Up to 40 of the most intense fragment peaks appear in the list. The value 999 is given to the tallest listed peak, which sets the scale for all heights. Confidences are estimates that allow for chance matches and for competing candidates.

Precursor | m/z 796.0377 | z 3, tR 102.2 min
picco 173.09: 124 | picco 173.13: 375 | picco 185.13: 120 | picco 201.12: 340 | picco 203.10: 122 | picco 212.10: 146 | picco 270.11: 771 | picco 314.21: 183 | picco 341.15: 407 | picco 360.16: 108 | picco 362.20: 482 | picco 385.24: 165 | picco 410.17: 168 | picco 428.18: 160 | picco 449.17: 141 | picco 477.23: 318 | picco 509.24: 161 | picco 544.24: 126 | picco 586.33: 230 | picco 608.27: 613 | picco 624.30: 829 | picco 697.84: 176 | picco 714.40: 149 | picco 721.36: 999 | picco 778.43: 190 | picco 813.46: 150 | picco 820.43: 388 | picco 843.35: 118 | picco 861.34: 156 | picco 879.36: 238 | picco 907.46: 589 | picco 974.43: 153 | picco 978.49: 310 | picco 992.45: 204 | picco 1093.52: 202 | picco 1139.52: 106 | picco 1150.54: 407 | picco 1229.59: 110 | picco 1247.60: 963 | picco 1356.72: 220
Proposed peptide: TTMDLMEGLFPGDASVLMDSGAK
Match confidence: near certain
Runners-up: none found
Mods: none
Calculated monoisotopic mass: 2385.0902 Da
Mass error: +0.4 ppm
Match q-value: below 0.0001
Protein: Protein Shroom3 (Shroom3, Q9QXN0)
Residues: 1684-1706
Organism: Mus musculus
Peak annotations:
- y4-NH3++, 173.09
- y2-NH3+, 201.12
- b2+, 203.10
- int PGD, 270.11
- int PGDA, 341.15
- int MDL, 360.16
- y4+, 362.20
- int PGDAS, 428.18
- b4+, 449.17
- y5+, 477.23
- b5-H2O+, 544.24
- y6+, 608.27
- y13++, 624.30
- y14++, 697.84
- y7+, 721.36
- y8+, 820.43
- b8-H2O+, 861.34
- b8+, 879.36
- y9+, 907.46
- b9-H2O+, 974.43
- y10+, 978.49
- b9+, 992.45
- y11+, 1093.52
- b10+, 1139.52
- y12+, 1150.54
- y13-H2O+, 1229.59
- y13+, 1247.60

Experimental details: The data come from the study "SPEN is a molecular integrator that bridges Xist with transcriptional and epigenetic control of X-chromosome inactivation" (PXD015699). Derived from Mus musculus. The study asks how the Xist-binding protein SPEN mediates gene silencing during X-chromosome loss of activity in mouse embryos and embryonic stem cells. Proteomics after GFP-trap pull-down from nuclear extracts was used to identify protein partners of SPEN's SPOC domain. Sample conditions: material: nuclear extract; extract: GFP-trap immunoprecipitate. The protease used was trypsin. Instrument: Q Exactive HF-X (fragmentation by HCD).